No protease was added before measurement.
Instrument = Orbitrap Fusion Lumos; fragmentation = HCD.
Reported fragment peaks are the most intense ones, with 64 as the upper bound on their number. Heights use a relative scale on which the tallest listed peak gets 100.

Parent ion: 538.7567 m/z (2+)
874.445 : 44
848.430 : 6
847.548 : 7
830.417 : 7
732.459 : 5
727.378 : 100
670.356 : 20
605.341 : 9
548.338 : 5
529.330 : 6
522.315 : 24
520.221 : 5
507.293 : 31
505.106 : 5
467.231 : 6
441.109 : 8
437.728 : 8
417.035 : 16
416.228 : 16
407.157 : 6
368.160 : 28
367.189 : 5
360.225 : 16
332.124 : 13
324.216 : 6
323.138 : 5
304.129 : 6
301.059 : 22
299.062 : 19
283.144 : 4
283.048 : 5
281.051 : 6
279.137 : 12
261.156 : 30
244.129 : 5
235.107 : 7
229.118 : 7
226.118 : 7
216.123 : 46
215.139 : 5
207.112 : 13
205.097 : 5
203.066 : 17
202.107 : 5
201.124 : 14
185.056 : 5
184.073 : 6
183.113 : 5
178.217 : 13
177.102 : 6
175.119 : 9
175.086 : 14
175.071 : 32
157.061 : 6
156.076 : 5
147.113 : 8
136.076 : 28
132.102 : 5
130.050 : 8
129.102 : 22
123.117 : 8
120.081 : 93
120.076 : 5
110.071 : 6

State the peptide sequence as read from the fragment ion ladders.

The neutral mass of the precursor (m/z 538.7567, 2+) is 1075.499 Da.

The y ladder begins at 19.018 (water plus a proton) and is read from the C-terminus:
y1 147.113: +128.095 = K
y2 261.156: +114.043 = N
y3 360.225: +99.069 = V
y4 507.293: +147.068 = F
y5 670.356: +163.063 = Y
y6 727.378: +57.022 = G
y7 874.445: +147.067 = F
From the last y ion up to MH+: 202.06 = tentatively A + M, or C + V, or D + S, order unknown

Stepping through the b ions from the N-terminus, beginning from a proton (1.007):
b2 203.066: +202.059 = tentatively A + M, or C + V, or D + S, order unknown
b4 407.157: +204.091 = tentatively F + G, order unknown

Putting the steps together: {202.059}FGYFVNK. This is not a full sequence.

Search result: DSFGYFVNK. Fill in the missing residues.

DS accounts for the 202.059 gap (calc. 202.059).
Peptide mass: 1075.497 Da (calculated).

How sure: confident
Peak annotations: imm. F 120.081; y1-H2O 129.102; imm. Y 136.076; y1 147.113; a2 175.071; int. FG-CO 177.102; b2-H2O 185.056; b2 203.066; int. FG 205.097; int. SF-CO 207.112; int. SF 235.107; y2-NH3 244.129; y2 261.156; b3-H2O 332.124; y3 360.225; int. FGY 368.160; b4 407.157; y7++ 437.728; int. GYFV 467.231; y4 507.293; y5 670.356; y6 727.378; y7 874.445